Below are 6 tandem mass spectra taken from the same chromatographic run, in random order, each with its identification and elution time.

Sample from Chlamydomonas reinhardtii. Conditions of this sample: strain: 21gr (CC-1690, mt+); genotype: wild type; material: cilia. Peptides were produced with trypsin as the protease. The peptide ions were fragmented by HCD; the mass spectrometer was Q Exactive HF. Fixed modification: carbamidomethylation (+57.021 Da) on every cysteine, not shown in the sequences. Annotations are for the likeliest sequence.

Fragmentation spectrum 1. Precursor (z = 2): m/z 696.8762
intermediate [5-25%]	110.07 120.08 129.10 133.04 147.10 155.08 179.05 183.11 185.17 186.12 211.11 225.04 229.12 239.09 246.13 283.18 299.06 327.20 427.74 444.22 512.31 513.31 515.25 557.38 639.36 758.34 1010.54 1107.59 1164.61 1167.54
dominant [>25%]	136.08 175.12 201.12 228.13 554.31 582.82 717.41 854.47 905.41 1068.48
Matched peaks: 175.12 [y1] | 557.38 [y5] | 717.41 [y6] | 854.47 [y7] | 427.74 [y7^2+] | 1010.54 [y9] | 1107.59 [y10] | 554.31 [y10^2+] | 582.82 [y11^2+] | 639.36 [y12^2+] | 229.12 [b2] | 211.11 [b2-18] | 201.12 [a2] | 155.08 [int GP] | 110.07 [H immonium] | 133.04 [C(cam) immonium]
Rank 1: DLGPGVHCGLLVR, 0.99
Recorded at 83.1 min

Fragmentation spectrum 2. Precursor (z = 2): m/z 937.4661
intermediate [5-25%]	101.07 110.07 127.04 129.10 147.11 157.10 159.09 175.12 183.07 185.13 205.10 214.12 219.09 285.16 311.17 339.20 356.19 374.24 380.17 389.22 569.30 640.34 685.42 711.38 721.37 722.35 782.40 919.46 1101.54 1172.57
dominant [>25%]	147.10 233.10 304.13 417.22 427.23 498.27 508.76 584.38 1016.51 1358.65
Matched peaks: 147.11 [y1] | 374.24 [y3] | 584.38 [y5] | 685.42 [y6] | 1101.54 [y10] | 1172.57 [y11] | 1358.65 [y13] | 233.10 [b2] | 304.13 [b3] | 417.22 [b4] | 129.10 [y1-18] | 498.27 [b5-18] | 205.10 [a2] | 389.22 [a4] | 157.10 [int VG] | 185.13 [int AL] | 339.20 [int PLQ] | 101.07 [Q immonium]
Rank 1: TMALVGEAGDDETPLQVK, 0.99
Recorded at 107.9 min

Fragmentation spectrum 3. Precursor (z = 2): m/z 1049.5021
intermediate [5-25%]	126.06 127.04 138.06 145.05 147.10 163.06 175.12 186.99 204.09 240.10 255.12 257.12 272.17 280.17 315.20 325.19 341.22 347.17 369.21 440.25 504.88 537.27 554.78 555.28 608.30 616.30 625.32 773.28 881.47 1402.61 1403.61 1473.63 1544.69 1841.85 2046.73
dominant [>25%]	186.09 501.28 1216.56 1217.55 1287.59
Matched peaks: 175.12 [y1] | 272.17 [y2] | 501.28 [y4] | 616.30 [y5] | 1216.56 [y11] | 1287.59 [y12] | 1402.61 [y13] | 1544.69 [y15] | 1841.85 [y18] | 186.09 [b2] | 257.12 [b3] | 625.32 [b7] | 240.10 [b3-17] | 537.27 [b6-17] | 608.30 [b7-17] | 369.21 [int APSL] | 440.25 [int PSLAA] | 555.28 [int PSLAAD] | 1403.61 [y13 isotope]
Rank 1: NAAPSLAADAPGPGEYDTQPR, 0.99
Recorded at 81.4 min

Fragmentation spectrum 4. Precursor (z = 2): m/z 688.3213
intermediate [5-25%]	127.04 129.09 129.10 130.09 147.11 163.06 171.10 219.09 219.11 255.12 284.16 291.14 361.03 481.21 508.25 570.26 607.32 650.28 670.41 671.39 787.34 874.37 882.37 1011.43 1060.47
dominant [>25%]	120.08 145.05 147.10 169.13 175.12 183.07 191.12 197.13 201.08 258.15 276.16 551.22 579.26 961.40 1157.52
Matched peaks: 147.11 [y1] | 276.16 [y2] | 551.22 [y4] | 650.28 [y5] | 787.34 [y6] | 874.37 [y7] | 961.40 [y8] | 481.21 [y8^2+] | 1060.47 [y9] | 1157.52 [y10] | 579.26 [y10^2+] | 219.11 [b2] | 129.10 [y1-18] | 130.09 [y1-17] | 258.15 [y2-18] | 570.26 [y10-18^2+] | 191.12 [a2] | 169.13 [int PV-28] | 197.13 [int PV] | 284.16 [int PVS] | 508.25 [int PVSSH] | 607.32 [int PVSSHV] | 120.08 [F immonium]
Rank 1: AFPVSSHVCDEK, 0.99
Recorded at 23.7 min

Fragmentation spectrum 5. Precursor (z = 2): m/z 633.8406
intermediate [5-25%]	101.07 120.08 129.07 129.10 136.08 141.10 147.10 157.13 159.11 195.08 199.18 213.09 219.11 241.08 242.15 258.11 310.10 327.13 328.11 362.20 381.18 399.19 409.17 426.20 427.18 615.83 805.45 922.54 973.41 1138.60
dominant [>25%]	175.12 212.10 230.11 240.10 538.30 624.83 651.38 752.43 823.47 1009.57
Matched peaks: 175.12 [y1] | 538.30 [y4] | 651.38 [y5] | 752.43 [y6] | 823.47 [y7] | 922.54 [y8] | 1009.57 [y9] | 1138.60 [y10] | 258.11 [b2] | 805.45 [y7-18] | 240.10 [b2-18] | 241.08 [b2-17] | 327.13 [b3-18] | 328.11 [b3-17] | 426.20 [b4-18] | 427.18 [b4-17] | 101.07 [a1] | 230.11 [a2] | 624.83 [prec-18^2+] | 136.08 [Y immonium]
Rank 1: QESVATLSLYR, 0.99
Recorded at 77.8 min

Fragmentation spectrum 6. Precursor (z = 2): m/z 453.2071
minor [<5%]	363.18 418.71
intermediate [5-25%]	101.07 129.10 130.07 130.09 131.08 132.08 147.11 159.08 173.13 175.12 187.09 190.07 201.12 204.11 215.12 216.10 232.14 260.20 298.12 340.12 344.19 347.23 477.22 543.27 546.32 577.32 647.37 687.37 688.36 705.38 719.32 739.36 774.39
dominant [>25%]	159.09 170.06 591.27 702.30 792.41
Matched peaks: 175.12 [y1] | 232.14 [y2] | 363.18 [y3] | 477.22 [y4] | 591.27 [y5] | 719.32 [y6] | 215.12 [y2-17] | 702.30 [y6-17] | 298.12 [b2-17] | 101.07 [Q immonium] | 159.09 [W immonium]
Rank 1: WQNNMGR, 0.99
Probably mixed in: LSQTESLK [z=2] - 147.11 [y1] | 201.12 [b2] | 260.20 [y2] | 347.23 [y3] | 577.32 [y5] | 705.38 [y6] | 792.41 [y7]
Recorded at 8.2 min